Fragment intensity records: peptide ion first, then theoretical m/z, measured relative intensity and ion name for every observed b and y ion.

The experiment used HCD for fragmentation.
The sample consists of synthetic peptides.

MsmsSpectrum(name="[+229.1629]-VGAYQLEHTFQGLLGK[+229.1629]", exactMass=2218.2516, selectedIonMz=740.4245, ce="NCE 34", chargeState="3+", mz=np.array([329.2386, 376.2757, 386.2601, 433.2972, 457.2972, 546.3813, 546.8344, 564.3060, 614.8298, 620.3605, 659.4653, 688.3640, 716.4868, 736.4271, 748.4191, 752.3933, 780.9041, 837.4460, 844.5453, 861.5032, 893.9881, 922.4988, 946.0174, 990.5458, 991.6138, 1092.6615, 1127.6046, 1229.7203]), intensity=np.array([110, 180, 30, 999, 100, 739, 10, 769, 819, 130, 210, 230, 849, 20, 300, 400, 350, 180, 300, 130, 70, 10, 30, 420, 400, 170, 40, 30]), assignment=["b1", "y1", "b2", "y2", "b3", "y3", "y8^2+", "b8^2+", "b9^2+", "b4", "y4", "b10^2+", "y5", "y11^2+", "b5", "b11^2+", "b12^2+", "b13^2+", "y6", "b6", "b14^2+", "b15^2+", "y15^2+", "b7", "y7", "y8", "b8", "y9"])

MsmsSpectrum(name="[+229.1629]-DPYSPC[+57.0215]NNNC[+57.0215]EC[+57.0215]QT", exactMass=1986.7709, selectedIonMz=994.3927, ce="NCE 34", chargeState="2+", mz=np.array([120.0655, 248.1241, 345.1971, 408.1548, 442.2499, 605.3132, 692.3453, 789.3980, 949.4287, 1063.4716, 1177.5145, 1291.5575, 1296.4402, 1451.5881, 1580.6307]), intensity=np.array([30, 80, 999, 110, 140, 699, 979, 20, 140, 150, 100, 100, 30, 30, 40]), assignment=["y1", "y2", "b1", "y3", "b2", "b3", "b4", "b5", "b6", "b7", "b8", "b9", "y10", "b10", "b11"])

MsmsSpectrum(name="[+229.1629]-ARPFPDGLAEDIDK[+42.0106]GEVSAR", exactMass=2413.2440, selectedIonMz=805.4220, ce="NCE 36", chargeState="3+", mz=np.array([175.1190, 333.1881, 432.2565, 457.2583, 457.3084, 485.7690, 542.3110, 577.8296, 618.3206, 642.3509, 699.8644, 756.4064, 788.4261, 813.9199, 903.4531, 913.5093, 970.5308, 1016.5371, 1083.6149, 1131.5641, 1260.6067, 1331.6438, 1501.7493]), intensity=np.array([360, 130, 160, 999, 90, 390, 300, 290, 420, 210, 759, 100, 729, 280, 410, 170, 100, 320, 70, 270, 140, 110, 100]), assignment=["y1", "y3", "y4", "b6^2+", "b2", "b7^2+", "b8^2+", "b9^2+", "y6", "b10^2+", "b11^2+", "b12^2+", "y7", "b13^2+", "y8", "b6", "b7", "y9", "b8", "y10", "y11", "y12", "y14"])

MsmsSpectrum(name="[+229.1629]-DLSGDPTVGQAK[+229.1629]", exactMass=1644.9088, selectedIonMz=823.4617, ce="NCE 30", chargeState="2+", mz=np.array([345.1971, 376.2757, 447.3128, 458.2812, 465.2845, 545.3132, 575.3714, 602.3347, 632.3929, 717.3616, 731.4613, 832.5090, 915.4621, 929.5618, 1014.5305, 1044.5887, 1071.5520, 1101.6101, 1188.6422, 1199.6106, 1270.6477, 1301.7262]), intensity=np.array([340, 230, 170, 150, 20, 110, 50, 50, 250, 999, 60, 20, 40, 549, 40, 10, 10, 30, 40, 30, 20, 30]), assignment=["b1", "y1", "y2", "b2", "y7^2+", "b3", "y3", "b4", "y4", "b5", "y5", "y6", "b7", "y7", "b8", "y8", "b9", "y9", "y10", "b10", "b11", "y11"])

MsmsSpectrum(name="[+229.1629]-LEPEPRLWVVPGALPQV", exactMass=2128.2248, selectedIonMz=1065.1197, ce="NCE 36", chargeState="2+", mz=np.array([246.1448, 343.1976, 343.2543, 456.2816, 472.2969, 569.3496, 625.8584, 675.3926, 681.3930, 698.3922, 724.9268, 773.4532, 780.4614, 801.9639, 837.4825, 894.0245, 942.5509, 951.5461, 1006.5801, 1064.6301, 1065.6091, 1250.7095, 1349.7778, 1431.8470, 1448.8463, 1602.9205, 1657.9424, 1673.9576, 1787.0417]), intensity=np.array([150, 999, 170, 70, 390, 20, 40, 130, 120, 230, 220, 40, 20, 270, 769, 460, 40, 40, 80, 140, 320, 20, 80, 210, 210, 30, 130, 120, 180]), assignment=["y2", "y3", "b1", "y4", "b2", "b3", "b8^2+", "b9^2+", "y7", "b4", "b10^2+", "b11^2+", "y8", "b12^2+", "b13^2+", "b14^2+", "b15^2+", "b6", "b16^2+", "b7", "y10", "b8", "b9", "y13", "b10", "b12", "y15", "b13", "b14"])

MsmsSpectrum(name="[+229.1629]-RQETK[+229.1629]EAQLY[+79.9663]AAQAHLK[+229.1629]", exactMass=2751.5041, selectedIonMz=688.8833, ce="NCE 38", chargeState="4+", mz=np.array([313.7130, 322.1899, 349.2315, 376.2757, 386.2713, 410.9117, 413.2608, 448.7794, 477.2770, 484.2979, 489.3598, 514.9717, 551.3427, 595.9816, 605.8128, 615.8640, 619.6606, 626.4187, 643.3396, 651.3825, 662.3548, 686.0258, 697.4558, 704.0536, 709.7048, 715.4118, 755.3912, 771.9539, 825.5144, 893.4687, 928.9872, 964.5058, 1028.5350, 1064.0536]), intensity=np.array([579, 60, 210, 999, 60, 30, 70, 40, 100, 30, 989, 110, 60, 260, 30, 130, 290, 480, 220, 130, 110, 340, 290, 40, 180, 180, 50, 120, 50, 100, 180, 200, 210, 140]), assignment=["y3^2+", "b3^2+", "y4^2+", "y1", "b1", "b6^3+", "y5^2+", "y6^2+", "b8^3+", "y7^2+", "y2", "b9^3+", "b5^2+", "b10^3+", "y8^2+", "b6^2+", "b11^3+", "y3", "b12^3+", "b7^2+", "y9^2+", "b13^3+", "y4", "y14^3+", "b14^3+", "b8^2+", "b15^3+", "b9^2+", "y5", "b10^2+", "b11^2+", "b12^2+", "b13^2+", "b14^2+"])

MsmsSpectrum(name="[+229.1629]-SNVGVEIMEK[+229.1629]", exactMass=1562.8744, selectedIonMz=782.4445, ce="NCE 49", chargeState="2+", mz=np.array([317.2022, 376.2757, 431.2452, 505.3183, 530.3136, 587.3350, 636.3588, 686.4034, 749.4429, 815.4460, 878.4855, 928.5301]), intensity=np.array([649, 430, 999, 170, 330, 749, 150, 280, 60, 380, 30, 60]), assignment=["b1", "y1", "b2", "y2", "b3", "b4", "y3", "b5", "y4", "b6", "y5", "b7"])

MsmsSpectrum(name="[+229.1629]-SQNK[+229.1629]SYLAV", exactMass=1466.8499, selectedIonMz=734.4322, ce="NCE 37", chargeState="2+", mz=np.array([189.1234, 317.2022, 445.2608, 458.7845, 502.3005, 559.3038, 576.3347, 583.8322, 640.3741, 675.8927, 909.5607, 916.5616, 1003.5937, 1023.6036, 1151.6622, 1166.6570]), intensity=np.array([40, 120, 70, 140, 400, 70, 40, 999, 769, 390, 30, 10, 20, 30, 30, 20]), assignment=["y2", "b1", "b2", "b4^2+", "b5^2+", "b3", "y8^2+", "b6^2+", "b7^2+", "b8^2+", "y6", "b4", "b5", "y7", "y8", "b6"])